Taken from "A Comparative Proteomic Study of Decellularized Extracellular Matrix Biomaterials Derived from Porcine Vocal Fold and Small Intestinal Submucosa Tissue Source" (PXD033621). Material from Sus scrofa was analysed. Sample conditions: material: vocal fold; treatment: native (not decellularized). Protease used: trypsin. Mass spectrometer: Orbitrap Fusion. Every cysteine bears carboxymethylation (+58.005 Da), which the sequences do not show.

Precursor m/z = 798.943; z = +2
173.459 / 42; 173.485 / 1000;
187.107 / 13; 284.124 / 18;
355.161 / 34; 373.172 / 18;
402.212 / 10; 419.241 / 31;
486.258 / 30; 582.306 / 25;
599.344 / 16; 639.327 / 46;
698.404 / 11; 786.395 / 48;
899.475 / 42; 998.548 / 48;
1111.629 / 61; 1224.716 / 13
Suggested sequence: DVSAIIVLFGYPFR - confident
Modifications: none
Cleavages seen: 8 of 13
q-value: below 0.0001
Residues whose order the peaks leave open: D1-A4, P12-R14
Fragment ions: {"y3": 419.241, "y4": 582.306, "y5": 639.327, "y6": 786.395, "y7": 899.475, "y8": 998.548, "y9": 1111.629, "y10": 1224.716, "b4": 373.172, "b5": 486.258, "b6": 599.344, "b7": 698.404, "y3-NH3": 402.212, "b3-H2O": 284.124, "b4-H2O": 355.161, "a2": 187.107}